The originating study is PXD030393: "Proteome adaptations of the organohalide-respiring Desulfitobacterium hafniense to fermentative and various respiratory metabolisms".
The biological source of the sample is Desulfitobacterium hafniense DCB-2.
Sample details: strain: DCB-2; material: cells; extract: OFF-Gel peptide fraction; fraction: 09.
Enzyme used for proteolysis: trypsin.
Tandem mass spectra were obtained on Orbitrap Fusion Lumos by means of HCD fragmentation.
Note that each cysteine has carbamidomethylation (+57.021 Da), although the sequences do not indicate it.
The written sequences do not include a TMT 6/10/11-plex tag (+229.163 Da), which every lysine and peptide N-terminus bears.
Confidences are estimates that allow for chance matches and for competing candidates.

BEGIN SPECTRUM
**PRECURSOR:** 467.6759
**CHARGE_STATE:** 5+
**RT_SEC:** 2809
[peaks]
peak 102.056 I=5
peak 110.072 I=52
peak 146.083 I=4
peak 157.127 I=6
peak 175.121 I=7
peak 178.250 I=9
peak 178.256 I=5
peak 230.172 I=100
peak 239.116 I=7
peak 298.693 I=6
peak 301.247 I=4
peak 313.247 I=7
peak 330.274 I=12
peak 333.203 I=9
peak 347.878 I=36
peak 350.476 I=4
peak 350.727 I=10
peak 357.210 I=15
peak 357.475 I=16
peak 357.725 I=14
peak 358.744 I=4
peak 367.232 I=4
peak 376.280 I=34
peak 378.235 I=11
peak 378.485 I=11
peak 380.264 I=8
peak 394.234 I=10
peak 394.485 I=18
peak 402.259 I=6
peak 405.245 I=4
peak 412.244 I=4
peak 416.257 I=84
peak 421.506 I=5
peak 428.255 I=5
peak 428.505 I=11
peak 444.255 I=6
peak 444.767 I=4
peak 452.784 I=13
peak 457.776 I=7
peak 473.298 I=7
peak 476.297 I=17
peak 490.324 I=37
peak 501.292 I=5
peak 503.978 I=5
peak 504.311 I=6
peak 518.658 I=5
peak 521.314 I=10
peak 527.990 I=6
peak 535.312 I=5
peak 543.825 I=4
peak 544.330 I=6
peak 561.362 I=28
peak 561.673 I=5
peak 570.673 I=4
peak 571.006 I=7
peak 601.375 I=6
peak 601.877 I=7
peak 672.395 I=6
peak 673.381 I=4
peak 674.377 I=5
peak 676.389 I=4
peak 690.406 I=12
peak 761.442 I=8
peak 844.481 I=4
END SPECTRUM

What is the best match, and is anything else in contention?
KEDTHKM[Oxidation]AEANK, very strong

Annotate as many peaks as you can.
immonium E	102.056
immonium H	110.072
intact tag	230.172
int TH	239.116
b5 3+	357.210
b2 2+	358.744
y1	376.280
b3 2+	416.257
b4-H2O 2+	457.776
y2-NH3	473.298
b6 3+	476.297
y2	490.324
b5 2+	535.312
y3-NH3	544.330
y3	561.362
y4-H2O	672.395
y4-NH3	673.381
y4	690.406
y5	761.442
y6-CH4SO	844.481

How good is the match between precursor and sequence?
We calculate m/z 467.6710, so the error is +10.5 ppm.

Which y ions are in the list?
y1, y2, y3, y4 and y5.